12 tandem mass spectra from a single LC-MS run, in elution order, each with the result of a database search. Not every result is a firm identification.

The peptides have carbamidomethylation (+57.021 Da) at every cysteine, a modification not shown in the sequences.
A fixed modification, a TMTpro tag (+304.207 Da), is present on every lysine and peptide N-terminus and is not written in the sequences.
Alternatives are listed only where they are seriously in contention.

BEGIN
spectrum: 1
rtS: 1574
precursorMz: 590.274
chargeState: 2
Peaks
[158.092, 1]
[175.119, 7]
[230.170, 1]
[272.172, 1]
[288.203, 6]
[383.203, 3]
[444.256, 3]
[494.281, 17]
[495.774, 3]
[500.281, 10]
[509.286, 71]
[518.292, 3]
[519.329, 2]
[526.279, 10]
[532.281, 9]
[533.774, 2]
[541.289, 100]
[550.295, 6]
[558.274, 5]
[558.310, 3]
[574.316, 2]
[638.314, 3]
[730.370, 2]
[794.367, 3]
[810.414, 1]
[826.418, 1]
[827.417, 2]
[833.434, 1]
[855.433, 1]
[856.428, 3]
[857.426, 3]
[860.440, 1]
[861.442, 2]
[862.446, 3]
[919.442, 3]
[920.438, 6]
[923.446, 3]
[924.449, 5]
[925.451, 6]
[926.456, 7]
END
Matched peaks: 175.119 (y1 +R); 288.203 (y2 +L); 638.314 (b3 +M[Oxidation]GE); 158.092 (y1-17); 444.256 (y4-98); 574.316 (b3-64); 794.367 (b5-98); 541.289 (precursor-98(2+)); 558.274 (precursor-64(2+))
Likeliest peptide: M[Oxidation]GESS[Phospho]LR
Estimated probability: 60%
Other candidates: M[Oxidation]GES[Phospho]SLR (prob. 35%)
The fragments leave the site open.

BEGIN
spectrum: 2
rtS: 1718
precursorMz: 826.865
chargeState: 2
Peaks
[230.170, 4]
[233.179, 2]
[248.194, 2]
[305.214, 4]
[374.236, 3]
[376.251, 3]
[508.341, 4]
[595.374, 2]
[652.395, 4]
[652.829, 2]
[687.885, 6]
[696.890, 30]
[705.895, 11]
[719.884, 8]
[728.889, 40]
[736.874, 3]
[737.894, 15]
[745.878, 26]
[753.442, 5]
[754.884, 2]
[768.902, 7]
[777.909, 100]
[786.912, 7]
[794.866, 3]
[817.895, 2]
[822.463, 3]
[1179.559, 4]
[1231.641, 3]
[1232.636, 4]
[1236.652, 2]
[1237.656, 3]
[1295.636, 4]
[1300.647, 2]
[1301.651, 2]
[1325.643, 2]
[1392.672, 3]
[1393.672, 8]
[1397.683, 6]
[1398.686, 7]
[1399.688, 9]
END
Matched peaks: 508.341 (y2 +GK); 595.374 (y3 +S); 652.395 (y4 +G); 753.442 (y5 +T); 822.463 (y6-98); 794.866 (precursor-64(2+)); 305.214 (whole tag)
Likeliest peptide: S[Phospho]M[Oxidation]NS[Phospho]TGSGK
Estimated probability: 90%
Residues the ladder does not order: S1-S4, G8-K9

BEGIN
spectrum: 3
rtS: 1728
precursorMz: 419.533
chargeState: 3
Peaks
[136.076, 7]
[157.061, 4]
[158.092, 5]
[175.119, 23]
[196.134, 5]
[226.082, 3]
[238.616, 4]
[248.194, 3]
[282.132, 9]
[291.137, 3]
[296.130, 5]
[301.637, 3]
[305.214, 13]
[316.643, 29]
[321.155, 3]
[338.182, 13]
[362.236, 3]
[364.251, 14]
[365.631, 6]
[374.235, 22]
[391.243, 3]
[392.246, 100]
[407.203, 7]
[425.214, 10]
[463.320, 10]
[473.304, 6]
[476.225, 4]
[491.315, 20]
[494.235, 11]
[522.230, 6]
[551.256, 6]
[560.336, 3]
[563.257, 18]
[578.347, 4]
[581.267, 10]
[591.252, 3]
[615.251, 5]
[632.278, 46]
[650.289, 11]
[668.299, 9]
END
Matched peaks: 175.119 (y1 +R); 338.182 (y2 +Y); 425.214 (y3 +S); 392.246 (b1 +S); 491.315 (b2 +V); 578.347 (b3 +S); 158.092 (y1-17); 321.155 (y2-17); 407.203 (y3-18); 494.235 (y4-98); 581.267 (y5-98); 291.137 (y5-98(2+)); 668.299 (y6-98); 473.304 (b2-18); 560.336 (b3-18); 364.251 (a1); 463.320 (a2); 136.076 (imm Y); 305.214 (whole tag)
Likeliest peptide: SVSSS[Phospho]SYR
Estimated probability: 70%
Other candidates: SVSS[Phospho]SSYR (prob. 15%); SVSSSS[Phospho]YR (prob. 10%)
The fragments leave the site open.

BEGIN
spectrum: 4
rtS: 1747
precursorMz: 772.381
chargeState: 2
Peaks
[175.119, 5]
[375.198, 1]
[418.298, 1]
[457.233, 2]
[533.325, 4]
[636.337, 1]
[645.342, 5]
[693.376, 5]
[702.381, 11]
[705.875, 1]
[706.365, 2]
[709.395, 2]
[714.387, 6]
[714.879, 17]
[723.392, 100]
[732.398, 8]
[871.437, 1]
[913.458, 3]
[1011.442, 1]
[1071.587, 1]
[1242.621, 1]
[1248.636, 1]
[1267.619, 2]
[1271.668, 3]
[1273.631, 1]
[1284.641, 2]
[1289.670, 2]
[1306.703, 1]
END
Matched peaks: 175.119 (y1 +R); 375.198 (y3 +AE); 1011.442 (y8); 418.298 (b1 +L); 533.325 (b2 +D); 913.458 (y8-98); 457.233 (y8-98(2+)); 1071.587 (b7-98); 1271.668 (b9-98); 636.337 (b9-98(2+)); 723.392 (precursor-98(2+))
Likeliest peptide: LDNARQS[Phospho]AER
Estimated probability: 90%
Residues the ladder does not order: N3-S7, A8-E9

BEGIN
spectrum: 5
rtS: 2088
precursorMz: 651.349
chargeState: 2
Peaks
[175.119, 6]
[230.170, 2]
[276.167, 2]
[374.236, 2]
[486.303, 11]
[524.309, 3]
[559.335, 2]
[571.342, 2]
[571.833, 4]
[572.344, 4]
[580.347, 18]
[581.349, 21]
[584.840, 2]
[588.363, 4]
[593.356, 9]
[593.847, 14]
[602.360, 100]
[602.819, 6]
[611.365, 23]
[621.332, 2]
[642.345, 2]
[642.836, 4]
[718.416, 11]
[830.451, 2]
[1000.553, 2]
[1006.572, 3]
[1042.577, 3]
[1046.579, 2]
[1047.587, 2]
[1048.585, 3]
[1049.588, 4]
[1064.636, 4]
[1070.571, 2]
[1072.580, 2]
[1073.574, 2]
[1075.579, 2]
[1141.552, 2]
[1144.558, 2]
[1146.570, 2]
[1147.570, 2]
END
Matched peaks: 175.119 (y1 +R); 276.167 (y2 +T); 486.303 (y4 +PI); 718.416 (b4-98); 602.360 (precursor-98(2+)); 642.345 (precursor-18(2+)); 642.836 (precursor-17(2+))
Likeliest peptide: S[Phospho]RTSPITR
Estimated probability: 55%
Other candidates: SRTS[Phospho]PITR (prob. 30%); something else (prob. 15%)
The fragments leave the site open.

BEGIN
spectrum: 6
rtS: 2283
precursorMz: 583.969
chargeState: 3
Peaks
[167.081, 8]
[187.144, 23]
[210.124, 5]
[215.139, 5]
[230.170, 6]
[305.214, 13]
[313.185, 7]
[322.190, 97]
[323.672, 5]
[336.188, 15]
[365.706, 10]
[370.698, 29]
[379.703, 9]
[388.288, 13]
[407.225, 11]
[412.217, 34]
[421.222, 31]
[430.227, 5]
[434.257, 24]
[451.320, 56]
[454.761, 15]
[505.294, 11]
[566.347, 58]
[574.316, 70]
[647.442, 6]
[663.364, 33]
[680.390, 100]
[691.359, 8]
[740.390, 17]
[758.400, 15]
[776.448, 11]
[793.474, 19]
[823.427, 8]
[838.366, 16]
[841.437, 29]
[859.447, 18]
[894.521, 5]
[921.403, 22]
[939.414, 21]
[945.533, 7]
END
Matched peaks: 451.320 (y1 +K); 566.347 (y2 +D); 680.390 (y3 +N); 793.474 (y4 +L); 894.521 (y5 +T); 434.257 (b1 +E); 505.294 (b2 +A); 663.364 (y3-17); 776.448 (y4-17); 574.316 (b3-98); 758.400 (b5-98); 838.366 (b5-18); 859.447 (b6-98); 939.414 (b6-18); 187.144 (TL-28 internal); 215.139 (TL internal); 305.214 (whole tag)
Likeliest peptide: EAS[Phospho]PSTLNDK
Estimated probability: 99%
Residues the ladder does not order: S3-S5

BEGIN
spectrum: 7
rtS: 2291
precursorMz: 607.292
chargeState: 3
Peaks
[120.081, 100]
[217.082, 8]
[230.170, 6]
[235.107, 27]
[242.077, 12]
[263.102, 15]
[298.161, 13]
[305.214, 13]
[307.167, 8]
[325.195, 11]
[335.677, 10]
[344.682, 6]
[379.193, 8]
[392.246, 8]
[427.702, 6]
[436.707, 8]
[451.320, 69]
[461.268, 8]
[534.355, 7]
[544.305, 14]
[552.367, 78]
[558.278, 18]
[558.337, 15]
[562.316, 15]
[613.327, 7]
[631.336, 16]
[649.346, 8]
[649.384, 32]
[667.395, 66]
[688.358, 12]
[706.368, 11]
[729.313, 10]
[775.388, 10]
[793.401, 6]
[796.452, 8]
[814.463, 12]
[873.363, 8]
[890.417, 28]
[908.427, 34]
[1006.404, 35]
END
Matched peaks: 451.320 (y1 +K); 552.367 (y2 +T); 667.395 (y3 +D); 814.463 (y4 +F); 392.246 (b1 +S); 1006.404 (b7); 534.355 (y2-18); 649.384 (y3-18); 325.195 (y3-18(2+)); 796.452 (y4-18); 461.268 (b2-98); 562.316 (b3-98); 649.346 (b4-98); 729.313 (b4-18); 706.368 (b5-98); 793.401 (b6-98); 873.363 (b6-18); 908.427 (b7-98); 217.082 (DT internal); 235.107 (DF-28 internal); 263.102 (DF internal); 120.081 (imm F); 305.214 (whole tag)
Likeliest peptide: SS[Phospho]TSGSDFDTK
Estimated probability: 80%
Other candidates: SST[Phospho]SGSDFDTK (prob. 10%); SSTS[Phospho]GSDFDTK (prob. 5%)
The fragments leave the site open.

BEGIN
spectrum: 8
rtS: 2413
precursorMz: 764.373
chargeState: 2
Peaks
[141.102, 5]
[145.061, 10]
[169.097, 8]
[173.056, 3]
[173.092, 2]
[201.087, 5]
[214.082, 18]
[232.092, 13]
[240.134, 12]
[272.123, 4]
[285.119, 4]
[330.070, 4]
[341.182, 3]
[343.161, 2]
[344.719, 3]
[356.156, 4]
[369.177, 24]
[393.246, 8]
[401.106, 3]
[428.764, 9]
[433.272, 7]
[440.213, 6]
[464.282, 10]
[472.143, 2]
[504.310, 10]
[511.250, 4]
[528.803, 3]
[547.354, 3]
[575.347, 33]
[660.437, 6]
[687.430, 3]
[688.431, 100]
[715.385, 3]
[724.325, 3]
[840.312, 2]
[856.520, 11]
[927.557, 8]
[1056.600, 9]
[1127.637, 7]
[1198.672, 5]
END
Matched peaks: 330.070 (y3 +SS[Phospho]G); 401.106 (y4 +A); 472.143 (y5 +A); 840.312 (y9); 433.272 (b1 +Q); 504.310 (b2 +A); 575.347 (b3 +A); 688.431 (b4 +L); 856.520 (b6 +PA); 927.557 (b7 +A); 1056.600 (b8 +E); 1127.637 (b9 +A); 1198.672 (b10 +A); 145.061 (y2-98); 232.092 (y3-98); 547.354 (a3); 660.437 (a4); 715.385 (precursor-98(2+)); 141.102 (PA-28 internal); 169.097 (PA internal); 173.092 (AE-28 internal); 201.087 (AE internal); 240.134 (PAA internal); 272.123 (AAE internal); 343.161 (AAEA internal); 369.177 (PAAE internal); 440.213 (PAAEA internal); 511.250 (PAAEAA internal)
Likeliest peptide: QAALPAAEAASS[Phospho]G
Estimated probability: 80%
Other candidates: QAALPAAEAAS[Phospho]SG (prob. 15%)
The fragments leave the site open.

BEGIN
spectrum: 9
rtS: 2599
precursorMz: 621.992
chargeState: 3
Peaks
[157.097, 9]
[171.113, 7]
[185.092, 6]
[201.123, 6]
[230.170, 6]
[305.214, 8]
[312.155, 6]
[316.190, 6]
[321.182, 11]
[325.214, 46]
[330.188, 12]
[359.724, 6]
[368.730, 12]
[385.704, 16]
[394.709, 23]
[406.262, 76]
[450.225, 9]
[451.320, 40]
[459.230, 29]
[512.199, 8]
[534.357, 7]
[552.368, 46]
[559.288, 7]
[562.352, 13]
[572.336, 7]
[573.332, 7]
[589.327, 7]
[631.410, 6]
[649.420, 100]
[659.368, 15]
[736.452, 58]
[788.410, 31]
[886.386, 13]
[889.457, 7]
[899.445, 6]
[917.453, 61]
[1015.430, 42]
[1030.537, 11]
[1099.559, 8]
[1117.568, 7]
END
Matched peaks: 451.320 (y1 +K); 552.368 (y2 +T); 649.420 (y3 +P); 325.214 (y3(2+)); 736.452 (y4 +S); 368.730 (y4(2+)); 406.262 (b1 +T); 886.386 (b5); 1015.430 (b6 +E); 534.357 (y2-18); 631.410 (y3-18); 359.724 (y4-18(2+)); 572.336 (b3-98); 659.368 (b4-98); 788.410 (b5-98); 917.453 (b6-98); 1030.537 (b7-98); 1117.568 (b8-98); 589.327 (precursor-98(3+)); 157.097 (SP-28 internal); 185.092 (SP internal); 201.123 (IS internal); 305.214 (whole tag)
Likeliest peptide: TPS[Phospho]SEEISPTK
Estimated probability: 70%
Other candidates: TPSS[Phospho]EEISPTK (prob. 25%)
The fragments leave the site open.

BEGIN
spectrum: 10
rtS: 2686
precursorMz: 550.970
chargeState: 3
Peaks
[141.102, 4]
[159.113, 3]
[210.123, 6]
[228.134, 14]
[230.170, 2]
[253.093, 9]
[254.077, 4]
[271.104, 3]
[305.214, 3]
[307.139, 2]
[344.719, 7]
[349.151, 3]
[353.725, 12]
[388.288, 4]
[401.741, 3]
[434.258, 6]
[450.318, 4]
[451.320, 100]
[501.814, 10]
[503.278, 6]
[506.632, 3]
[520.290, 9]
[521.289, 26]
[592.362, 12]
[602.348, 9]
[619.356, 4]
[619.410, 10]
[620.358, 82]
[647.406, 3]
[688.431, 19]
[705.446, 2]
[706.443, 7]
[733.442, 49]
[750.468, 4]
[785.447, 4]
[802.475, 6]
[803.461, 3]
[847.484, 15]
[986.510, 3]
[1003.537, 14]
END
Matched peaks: 451.320 (y1 +K); 434.258 (b1 +E); 521.289 (b2 +S); 620.358 (b3 +V); 733.442 (b4 +L); 847.484 (b5 +N); 619.410 (y3-98); 706.443 (y4-98); 353.725 (y4-98(2+)); 503.278 (b2-18); 602.348 (b3-18); 1003.537 (b7-98); 592.362 (a3); 705.446 (a4); 228.134 (LN internal); 305.214 (whole tag)
Likeliest peptide: ESVLNSS[Phospho]VK
Estimated probability: 90%
Other candidates: ESVLNS[Phospho]SVK (prob. 5%)
The fragments leave the site open.
Residues the ladder does not order: S6-V8

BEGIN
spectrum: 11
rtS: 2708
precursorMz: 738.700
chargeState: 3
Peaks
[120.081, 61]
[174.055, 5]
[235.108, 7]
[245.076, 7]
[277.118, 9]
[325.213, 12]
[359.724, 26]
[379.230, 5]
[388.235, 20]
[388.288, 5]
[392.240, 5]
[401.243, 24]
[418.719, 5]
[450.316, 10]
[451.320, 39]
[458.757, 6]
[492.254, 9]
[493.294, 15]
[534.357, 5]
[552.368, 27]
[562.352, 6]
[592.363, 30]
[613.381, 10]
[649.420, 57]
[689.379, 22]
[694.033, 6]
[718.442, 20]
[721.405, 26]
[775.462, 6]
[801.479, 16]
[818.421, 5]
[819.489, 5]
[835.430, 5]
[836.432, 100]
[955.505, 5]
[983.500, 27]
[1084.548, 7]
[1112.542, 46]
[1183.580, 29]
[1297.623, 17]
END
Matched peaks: 451.320 (y1 +K); 552.368 (y2 +T); 649.420 (y3 +P); 325.213 (y3(2+)); 493.294 (b2 +ST); 592.363 (b3 +V); 721.405 (b4 +E); 836.432 (b5 +D); 983.500 (b6 +F); 1112.542 (b7 +E); 1183.580 (b8 +A); 1297.623 (b9 +N); 534.357 (y2-18); 718.442 (y4-98); 359.724 (y4-98(2+)); 819.489 (y5-98); 818.421 (b5-18); 955.505 (a6); 1084.548 (a7); 245.076 (ED internal); 277.118 (FE internal); 120.081 (imm F)
Likeliest peptide: STVEDFEANTS[Phospho]PTK
Estimated probability: 99%
Residues the ladder does not order: S1-T2, T10-S11

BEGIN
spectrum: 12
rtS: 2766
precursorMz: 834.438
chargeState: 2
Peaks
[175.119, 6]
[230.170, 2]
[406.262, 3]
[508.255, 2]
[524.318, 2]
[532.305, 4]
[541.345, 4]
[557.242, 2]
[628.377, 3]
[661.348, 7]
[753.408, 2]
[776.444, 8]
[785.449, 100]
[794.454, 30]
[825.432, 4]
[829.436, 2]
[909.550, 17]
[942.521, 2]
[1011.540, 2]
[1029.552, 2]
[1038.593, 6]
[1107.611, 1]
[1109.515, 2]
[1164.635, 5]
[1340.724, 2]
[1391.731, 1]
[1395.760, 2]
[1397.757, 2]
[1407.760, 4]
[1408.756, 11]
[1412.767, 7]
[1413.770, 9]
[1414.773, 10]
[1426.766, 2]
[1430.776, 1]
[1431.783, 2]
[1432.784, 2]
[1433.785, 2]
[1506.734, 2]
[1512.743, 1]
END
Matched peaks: 175.119 (y1 +R); 541.345 (y5); 628.377 (y6 +S); 909.550 (y9 +PAL); 1038.593 (y10 +E); 406.262 (b1 +T); 524.318 (y5-17); 1107.611 (y11-98); 1164.635 (y12-98); 532.305 (b3-98); 661.348 (b4-98); 829.436 (b6-98); 942.521 (b7-98); 1029.552 (b8-98); 1109.515 (b8-18); 785.449 (precursor-98(2+)); 825.432 (precursor-18(2+))
Likeliest peptide: TGS[Phospho]EPALSPAVVR
Estimated probability: 99%
Residues the ladder does not order: G2-S3, P5-L7, P9-V12

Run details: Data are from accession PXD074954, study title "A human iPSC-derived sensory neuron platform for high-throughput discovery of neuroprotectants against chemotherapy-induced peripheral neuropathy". The biological source of the sample is Homo sapiens. Conditions of this sample: run type: fraction series; extract: Fe-NTA phosphopeptide enrichment; fraction: 11. The enzyme used for digestion was trypsin. The mass spectrometer used was Orbitrap Ascend, with HCD as the fragmentation method.